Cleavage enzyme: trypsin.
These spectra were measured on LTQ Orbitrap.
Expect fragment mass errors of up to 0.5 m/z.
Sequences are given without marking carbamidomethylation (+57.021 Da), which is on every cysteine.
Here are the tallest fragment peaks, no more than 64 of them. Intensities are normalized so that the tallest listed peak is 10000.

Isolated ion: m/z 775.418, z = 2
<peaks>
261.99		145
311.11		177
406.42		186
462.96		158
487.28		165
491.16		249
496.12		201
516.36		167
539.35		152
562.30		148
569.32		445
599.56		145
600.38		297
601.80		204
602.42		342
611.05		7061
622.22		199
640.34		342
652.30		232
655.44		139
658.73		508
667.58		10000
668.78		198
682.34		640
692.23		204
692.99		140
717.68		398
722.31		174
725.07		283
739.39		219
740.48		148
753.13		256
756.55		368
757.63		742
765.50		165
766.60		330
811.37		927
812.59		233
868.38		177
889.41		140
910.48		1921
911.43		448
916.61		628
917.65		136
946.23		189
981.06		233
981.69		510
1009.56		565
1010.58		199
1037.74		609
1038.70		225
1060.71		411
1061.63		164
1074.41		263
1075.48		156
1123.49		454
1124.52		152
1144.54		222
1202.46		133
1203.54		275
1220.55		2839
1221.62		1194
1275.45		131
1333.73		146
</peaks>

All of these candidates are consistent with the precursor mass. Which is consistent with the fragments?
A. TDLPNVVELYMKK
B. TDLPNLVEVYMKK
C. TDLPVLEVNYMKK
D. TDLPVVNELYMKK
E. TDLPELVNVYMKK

TDLPNVVELYMKK, listed as A. Matched b and y ions by option: 19 for A, 15 for B, 13 for C, 17 for D and 13 for E.

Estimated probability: 0.99
Fragment assignments: y4 = 569.32, y5 = 682.34, y6 = 811.37, y7 = 910.48, y8 = 1009.56, y9 = 1123.49, y10 = 1220.55, y10^2 = 611.05, y11^2 = 667.58, y12^2 = 725.07, b6 = 640.34, b7 = 739.39, b8 = 868.38, b10 = 1144.54, y10-NH3 = 1203.54, y10-H2O^2 = 601.80, prec-H2O^2 = 766.60, y7 iso1 = 911.43, y8 iso1 = 1010.58, y9 iso1 = 1124.52, y10 iso1 = 1221.62